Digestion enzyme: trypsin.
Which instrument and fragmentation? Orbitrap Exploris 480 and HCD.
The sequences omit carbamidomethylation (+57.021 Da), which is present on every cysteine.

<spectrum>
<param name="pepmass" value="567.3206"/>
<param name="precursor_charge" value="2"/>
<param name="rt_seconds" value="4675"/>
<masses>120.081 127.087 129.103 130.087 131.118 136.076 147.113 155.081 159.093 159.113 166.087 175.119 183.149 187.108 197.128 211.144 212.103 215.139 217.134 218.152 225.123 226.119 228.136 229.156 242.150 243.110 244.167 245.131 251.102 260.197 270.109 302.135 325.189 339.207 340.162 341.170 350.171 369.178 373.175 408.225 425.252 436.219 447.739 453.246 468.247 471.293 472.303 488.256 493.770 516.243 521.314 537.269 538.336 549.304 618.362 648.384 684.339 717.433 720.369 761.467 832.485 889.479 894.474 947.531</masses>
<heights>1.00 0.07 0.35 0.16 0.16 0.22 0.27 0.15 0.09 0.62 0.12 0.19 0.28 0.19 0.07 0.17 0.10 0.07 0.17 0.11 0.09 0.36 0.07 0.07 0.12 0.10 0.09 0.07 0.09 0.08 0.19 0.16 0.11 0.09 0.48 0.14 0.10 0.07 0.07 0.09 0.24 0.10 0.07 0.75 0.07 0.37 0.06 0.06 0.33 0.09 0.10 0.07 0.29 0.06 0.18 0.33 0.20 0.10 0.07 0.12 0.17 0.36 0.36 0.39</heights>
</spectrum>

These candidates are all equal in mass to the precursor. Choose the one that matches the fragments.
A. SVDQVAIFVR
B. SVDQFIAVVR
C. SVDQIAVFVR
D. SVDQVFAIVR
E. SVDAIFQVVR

Option E: SVDAIFQVVR. Matching b and y ions: 4 for A, 4 for B, 4 for C, 4 for D and 7 for E.

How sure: 99%
Assignments: 120.081 is imm. F, 159.113 is a2, 947.531 is y8, 648.384 is y5, 175.119 is y1, 187.108 is b2, 302.135 is b3, 761.467 is y6, 373.175 is b4, 468.247 is b5-H2O
Another precursor seems to contribute: FPGDVFPNLK (2+, m/z 567.30): 147.113 is y1, 260.197 is y2, 471.293 is y4, 516.243 is b5, 618.362 is y5, 717.433 is y6, 889.479 is y8